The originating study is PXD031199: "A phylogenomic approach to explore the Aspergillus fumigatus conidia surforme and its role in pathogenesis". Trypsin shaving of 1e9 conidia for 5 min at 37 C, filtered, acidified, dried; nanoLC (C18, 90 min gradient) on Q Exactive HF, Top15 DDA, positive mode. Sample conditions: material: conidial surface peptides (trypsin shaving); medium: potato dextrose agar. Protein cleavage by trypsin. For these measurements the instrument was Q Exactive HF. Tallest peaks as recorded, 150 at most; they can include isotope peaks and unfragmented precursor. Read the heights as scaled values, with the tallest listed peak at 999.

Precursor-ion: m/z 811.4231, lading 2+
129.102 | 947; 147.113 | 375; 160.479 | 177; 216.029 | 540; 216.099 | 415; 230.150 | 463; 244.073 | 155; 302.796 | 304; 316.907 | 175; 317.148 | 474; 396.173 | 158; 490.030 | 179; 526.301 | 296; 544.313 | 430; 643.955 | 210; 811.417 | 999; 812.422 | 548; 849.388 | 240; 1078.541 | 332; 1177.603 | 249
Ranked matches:
- TNTKVTKGDDSGATVK (strong, 90%)
PTMs: none
Formula: C66H116N20O27
Theoretical neutral mass: 1620.8319 Da
Error: -0.1 ppm
Explained intensity: 55%
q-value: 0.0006
Residues whose order the peaks leave open: T1-N2, T6-K7, G8-V15
Annotation:
m/z 129.102: y1-H2O+
m/z 317.148: b3+
m/z 230.150: internal TK
m/z 544.313: b5+
m/z 216.099: b2+
m/z 147.113: y1+
m/z 1078.541: y11+
m/z 526.301: b5-H2O+
m/z 1177.603: y12+
m/z 849.388: y9+